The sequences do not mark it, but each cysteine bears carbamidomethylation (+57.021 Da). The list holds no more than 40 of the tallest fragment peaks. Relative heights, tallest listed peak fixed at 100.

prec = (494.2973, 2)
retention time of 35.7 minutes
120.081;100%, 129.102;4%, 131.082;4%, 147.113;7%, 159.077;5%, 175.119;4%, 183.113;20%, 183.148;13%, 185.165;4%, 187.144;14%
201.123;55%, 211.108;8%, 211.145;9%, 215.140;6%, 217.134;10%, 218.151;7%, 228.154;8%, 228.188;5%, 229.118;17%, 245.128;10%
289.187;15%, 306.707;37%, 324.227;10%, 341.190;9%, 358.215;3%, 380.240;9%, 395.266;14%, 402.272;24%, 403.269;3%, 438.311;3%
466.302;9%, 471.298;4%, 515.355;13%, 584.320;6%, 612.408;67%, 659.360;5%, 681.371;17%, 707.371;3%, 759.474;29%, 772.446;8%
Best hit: EVFPILAAK
Confidence in the match: 99%
PTMs: none
Molecular formula: C48H78N10O12
Theoretical neutral mass: 986.5801 Da
Error: -0.0 ppm
Matched intensity: 79%
Cleavages seen: 7 of 8
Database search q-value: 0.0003
Peak identities: 147.113 -> y1 | 218.151 -> y2 | 289.187 -> y3 | 402.272 -> y4 | 515.355 -> y5 | 612.408 -> y6 | 306.707 -> y6++ | 759.474 -> y7 | 380.240 -> y7++ | 229.118 -> b2 | 129.102 -> y1-H2O | 211.108 -> b2-H2O | 201.123 -> a2 | 183.148 -> internal PI-CO | 211.145 -> internal PI | 217.134 -> internal FP-CO | 245.128 -> internal FP | 324.227 -> internal PIL | 358.215 -> internal FPI | 395.266 -> internal PILA | 466.302 -> internal PILAA | 471.298 -> internal FPIL | 120.081 -> immonium F

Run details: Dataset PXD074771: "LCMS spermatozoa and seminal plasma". The sample analysed here came from Equus caballus. Sample conditions: material: seminal plasma. The digest was prepared with trypsin. Recorded with HCD fragmentation (instrument: Q Exactive HF).